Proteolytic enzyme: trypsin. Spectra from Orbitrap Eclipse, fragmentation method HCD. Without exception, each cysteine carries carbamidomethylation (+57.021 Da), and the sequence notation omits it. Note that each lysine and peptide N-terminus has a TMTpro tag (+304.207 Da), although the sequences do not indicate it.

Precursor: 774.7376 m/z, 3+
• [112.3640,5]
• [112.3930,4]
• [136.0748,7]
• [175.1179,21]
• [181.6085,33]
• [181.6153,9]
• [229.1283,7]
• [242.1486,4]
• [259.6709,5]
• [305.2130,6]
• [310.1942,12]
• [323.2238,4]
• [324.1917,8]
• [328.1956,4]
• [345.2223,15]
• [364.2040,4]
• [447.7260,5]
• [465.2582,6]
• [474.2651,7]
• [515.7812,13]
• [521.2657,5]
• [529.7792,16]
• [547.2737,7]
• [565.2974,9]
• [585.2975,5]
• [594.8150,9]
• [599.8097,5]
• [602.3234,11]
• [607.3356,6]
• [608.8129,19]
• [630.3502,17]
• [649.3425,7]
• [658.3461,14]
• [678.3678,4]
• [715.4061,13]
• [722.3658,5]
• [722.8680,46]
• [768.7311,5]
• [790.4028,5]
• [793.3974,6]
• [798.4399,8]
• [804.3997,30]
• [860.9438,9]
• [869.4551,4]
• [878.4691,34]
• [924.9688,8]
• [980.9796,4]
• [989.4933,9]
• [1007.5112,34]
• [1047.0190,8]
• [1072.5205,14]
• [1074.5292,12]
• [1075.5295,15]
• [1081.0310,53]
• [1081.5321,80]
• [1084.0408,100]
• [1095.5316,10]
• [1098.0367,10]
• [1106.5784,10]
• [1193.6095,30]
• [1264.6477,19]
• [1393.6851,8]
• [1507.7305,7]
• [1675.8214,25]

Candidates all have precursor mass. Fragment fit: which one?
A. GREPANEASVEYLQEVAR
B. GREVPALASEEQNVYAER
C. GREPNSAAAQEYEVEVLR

A, peptide GREPANEASVEYLQEVAR.

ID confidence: 99%
Fragment assignments: 175.1179 y1, 345.2223 y3, 474.2651 y4, 602.3234 y5, 715.4061 y6, 878.4691 y7, 1007.5112 y8, 1106.5784 y9, 1193.6095 y10, 1264.6477 y11, 1393.6851 y12, 1507.7305 y13, 1675.8214 y15, 980.9796 y17++, 259.6709 b2++, 324.1917 b3++, 465.2582 b6++, 529.7792 b7++, 565.2974 b8++, 608.8129 b9++, 658.3461 b10++, 722.8680 b11++, 804.3997 b12++, 860.9438 b13++, 924.9688 b14++, 989.4933 b15++, 229.1283 y2-NH3, 328.1956 y3-NH3, 585.2975 y5-NH3, 630.3502 b3-NH3, 364.2040 b4-NH3++, 798.4399 b5-NH3, 521.2657 b7-NH3++, 599.8097 b9-H2O++, 649.3425 b10-H2O++, 768.7311 p-H2O+++, 242.1486 internal LQ, 136.0748 imm. Y, 305.2130 intact tag